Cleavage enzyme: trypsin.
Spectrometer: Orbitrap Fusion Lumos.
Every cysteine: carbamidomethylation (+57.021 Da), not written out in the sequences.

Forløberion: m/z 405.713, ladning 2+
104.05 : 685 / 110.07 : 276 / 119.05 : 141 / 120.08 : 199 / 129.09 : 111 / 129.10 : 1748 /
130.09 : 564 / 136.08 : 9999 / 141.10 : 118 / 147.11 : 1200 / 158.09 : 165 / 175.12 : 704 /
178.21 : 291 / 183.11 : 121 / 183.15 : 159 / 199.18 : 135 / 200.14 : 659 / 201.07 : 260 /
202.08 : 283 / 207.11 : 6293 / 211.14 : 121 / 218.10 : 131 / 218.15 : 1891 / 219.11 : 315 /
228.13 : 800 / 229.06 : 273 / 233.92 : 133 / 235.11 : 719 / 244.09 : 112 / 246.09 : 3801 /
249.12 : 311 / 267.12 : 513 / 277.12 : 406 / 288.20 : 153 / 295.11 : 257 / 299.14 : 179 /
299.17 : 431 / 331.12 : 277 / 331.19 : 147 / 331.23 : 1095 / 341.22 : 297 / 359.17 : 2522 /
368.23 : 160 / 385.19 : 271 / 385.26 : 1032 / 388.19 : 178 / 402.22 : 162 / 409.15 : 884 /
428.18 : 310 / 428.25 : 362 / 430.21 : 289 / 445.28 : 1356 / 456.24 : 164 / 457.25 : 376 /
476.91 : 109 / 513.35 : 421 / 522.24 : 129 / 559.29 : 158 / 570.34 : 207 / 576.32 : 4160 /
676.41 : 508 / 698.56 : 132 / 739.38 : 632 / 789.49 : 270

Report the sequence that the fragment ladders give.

A precursor at m/z 405.713 with charge 2+ means a neutral mass of 809.411 Da.

y series | from C-terminus | start H2O + H+ (19.018):
y1 147.11: +128.09 = K
y2 218.15: +71.04 = A
y3 331.23: +113.08 = L/I
y4 445.28: +114.05 = N
y5 576.32: +131.04 = M
y6 739.38: +163.06 = Y
How far from the last y ion to MH+? 71.04 = A

The matched peptide reads AYMNLAK and has a calculated mass of 809.411 Da. Telling L from I takes more than these masses.

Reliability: 0.99
Annotated peaks: imm. M = 104.05, y1-H2O = 129.10, y1-NH3 = 130.09, imm. Y = 136.08, y1 = 147.11, y2-H2O = 200.14, a2 = 207.11, MN-CO internal = 218.10, y2 = 218.15, NL internal = 228.13, b2 = 235.11, MN internal = 246.09, YM-CO internal = 267.12, YM internal = 295.11, NLA internal = 299.17, y3 = 331.23, MNL internal = 359.17, YMN internal = 409.15, y4-NH3 = 428.25, MNLA internal = 430.21, y4 = 445.28, YMNL internal = 522.24, y5-NH3 = 559.29, y5 = 576.32, y6 = 739.38